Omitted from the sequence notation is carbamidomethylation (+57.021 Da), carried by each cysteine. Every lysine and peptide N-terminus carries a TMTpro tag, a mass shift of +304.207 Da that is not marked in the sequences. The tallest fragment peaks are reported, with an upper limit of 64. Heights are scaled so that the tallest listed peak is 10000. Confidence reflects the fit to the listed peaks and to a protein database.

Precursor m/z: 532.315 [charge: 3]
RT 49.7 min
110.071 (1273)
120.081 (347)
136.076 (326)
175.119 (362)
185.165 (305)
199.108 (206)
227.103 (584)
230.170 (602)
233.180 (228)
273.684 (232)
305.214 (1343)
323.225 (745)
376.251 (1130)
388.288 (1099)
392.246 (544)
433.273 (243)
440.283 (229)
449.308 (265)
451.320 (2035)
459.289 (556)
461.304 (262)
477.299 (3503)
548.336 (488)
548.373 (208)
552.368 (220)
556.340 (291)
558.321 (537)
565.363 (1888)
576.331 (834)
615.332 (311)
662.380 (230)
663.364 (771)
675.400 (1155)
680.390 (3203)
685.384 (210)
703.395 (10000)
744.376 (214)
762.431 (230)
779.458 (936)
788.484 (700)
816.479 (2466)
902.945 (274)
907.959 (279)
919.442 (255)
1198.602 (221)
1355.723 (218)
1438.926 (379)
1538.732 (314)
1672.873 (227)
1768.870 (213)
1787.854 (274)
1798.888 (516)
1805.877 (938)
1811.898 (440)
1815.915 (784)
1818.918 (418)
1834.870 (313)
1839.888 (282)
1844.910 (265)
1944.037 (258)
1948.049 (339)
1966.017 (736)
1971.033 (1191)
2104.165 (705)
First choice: ATPEIVDNK
Confidence in the match: near certain, 99%
Elemental formula: C58[13C]14H121N13[15N]4O22
Explained intensity: 63%
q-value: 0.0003
From protein: Filamin B (Flnb, A0A0G2JXT8)
Position in protein: 1772-1780
Taxon: Rattus norvegicus
Precursor neutral mass: 1593.923 Da
Order taken from the database: P3-E4
Annotated peaks:
199.108 internal-TP
227.103 internal-PE
305.214 cleaved tag
376.251 b1
449.308 a2
451.320 y1
459.289 b2-18
477.299 b2
548.336 y2-17
556.340 b3-18
565.363 y2
662.380 y3-18
663.364 y3-17
675.400 a4
680.390 y3
685.384 b4-18
703.395 b4
762.431 y4-17
779.458 y4
788.484 a5
816.479 b5

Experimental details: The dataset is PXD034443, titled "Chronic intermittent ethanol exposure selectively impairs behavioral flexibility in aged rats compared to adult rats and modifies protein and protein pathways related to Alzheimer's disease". Sample from Rattus norvegicus. Sample details: material: hippocampus; time: young adult (8 weeks old at start); tmt mix: ethanol gavage and water gavage rats; fraction: 21. Enzyme: trypsin. The mass spectrometer was Q Exactive HF.